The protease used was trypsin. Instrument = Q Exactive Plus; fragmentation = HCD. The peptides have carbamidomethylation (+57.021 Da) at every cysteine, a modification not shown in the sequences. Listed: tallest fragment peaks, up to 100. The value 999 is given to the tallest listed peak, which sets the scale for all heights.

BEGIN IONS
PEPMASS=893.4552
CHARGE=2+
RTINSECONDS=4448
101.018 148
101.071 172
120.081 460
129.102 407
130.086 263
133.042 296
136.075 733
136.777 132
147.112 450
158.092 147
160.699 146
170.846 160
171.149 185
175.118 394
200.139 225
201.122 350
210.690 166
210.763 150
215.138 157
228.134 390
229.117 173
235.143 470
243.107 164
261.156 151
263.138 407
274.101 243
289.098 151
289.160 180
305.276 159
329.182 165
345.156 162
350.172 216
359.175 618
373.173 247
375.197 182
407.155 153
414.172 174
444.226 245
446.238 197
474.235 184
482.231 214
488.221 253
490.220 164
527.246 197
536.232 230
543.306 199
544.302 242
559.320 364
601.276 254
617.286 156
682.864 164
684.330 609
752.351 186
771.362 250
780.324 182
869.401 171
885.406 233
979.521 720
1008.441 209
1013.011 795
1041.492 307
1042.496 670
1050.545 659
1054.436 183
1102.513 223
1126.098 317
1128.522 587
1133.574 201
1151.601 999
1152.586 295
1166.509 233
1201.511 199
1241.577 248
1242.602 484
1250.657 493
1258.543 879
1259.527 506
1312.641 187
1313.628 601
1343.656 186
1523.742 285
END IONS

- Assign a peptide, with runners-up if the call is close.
  VYSGEVTAGTYVLNANK
Certainty: very high, 99%

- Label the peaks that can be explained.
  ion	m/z
y1-18	129.10
y1-17	130.09
Imm-Y	136.08
y1	147.11
a2	235.14
y2	261.16
b2	263.14
internal-SGE	274.10
internal-VTAG	329.18
b3	350.17
internal-SGEV	373.17
y4	446.24
b5	536.23
y5	559.32
b6-18	617.29
y9	979.52
y10	1050.55
b11	1128.52
y11-18	1133.57
y11	1151.60
y12	1250.66
y15	1523.74

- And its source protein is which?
  Elongation factor G, chloroplastic (AXG93_4577s1040, A0A176W5Y1), residues 423 to 439.

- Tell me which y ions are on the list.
  y1, y2, y4, y5, y9, y10, y11, y12 and y15.